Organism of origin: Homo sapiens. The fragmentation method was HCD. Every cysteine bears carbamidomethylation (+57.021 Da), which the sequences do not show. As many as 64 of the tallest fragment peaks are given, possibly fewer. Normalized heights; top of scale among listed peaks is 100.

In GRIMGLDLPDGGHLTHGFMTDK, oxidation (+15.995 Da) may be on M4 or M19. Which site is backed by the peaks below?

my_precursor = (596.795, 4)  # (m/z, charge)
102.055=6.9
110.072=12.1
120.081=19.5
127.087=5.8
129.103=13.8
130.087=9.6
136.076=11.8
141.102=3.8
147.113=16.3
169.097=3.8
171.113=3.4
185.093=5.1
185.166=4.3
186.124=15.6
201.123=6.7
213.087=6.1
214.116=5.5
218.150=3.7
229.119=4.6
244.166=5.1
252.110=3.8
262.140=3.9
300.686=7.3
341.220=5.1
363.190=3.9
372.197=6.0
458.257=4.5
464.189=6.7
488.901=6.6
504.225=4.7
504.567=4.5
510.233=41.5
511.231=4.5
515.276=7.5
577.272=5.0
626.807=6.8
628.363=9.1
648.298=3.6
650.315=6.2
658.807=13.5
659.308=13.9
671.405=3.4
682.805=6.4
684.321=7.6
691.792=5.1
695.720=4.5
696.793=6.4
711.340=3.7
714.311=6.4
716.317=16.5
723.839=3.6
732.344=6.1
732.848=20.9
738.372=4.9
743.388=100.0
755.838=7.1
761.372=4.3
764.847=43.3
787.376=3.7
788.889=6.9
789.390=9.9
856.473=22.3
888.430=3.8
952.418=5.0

The modified residue is M19: GRIMGLDLPDGGHLTHGFM(ox)TDK. y14+++ at 510.233, b7 at 743.388 and y14++ at 764.847 can be matched with the modification on M19, but not with it on M4.

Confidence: 99%
Assigned peaks: 110.072 immonium H; 120.081 immonium F; 129.103 y1-H2O; 130.087 y1-NH3; 147.113 y1; 171.113 int. GL; 185.093 int. PD-CO; 201.123 int. LD-CO; 213.087 int. PD; 229.119 int. LD; 252.110 int. GGH; 262.140 y2; 363.190 y3; 372.197 b7++; 458.257 b4; 464.189 int. PDGGH; 510.233 y14+++; 515.276 b5; 577.272 int. PDGGHL; 626.807 y12-CH4SO++; 628.363 b6; 650.315 y6-CH4SO; 658.807 y12++; 659.308 y12++ isotope; 684.321 y13-CH4SO++; 714.311 y6; 716.317 y13++; 732.848 y14-CH4SO++; 743.388 b7; 755.838 y14-H2O++; 764.847 y14++; 787.376 y7-CH4SO; 856.473 b8; 952.418 y8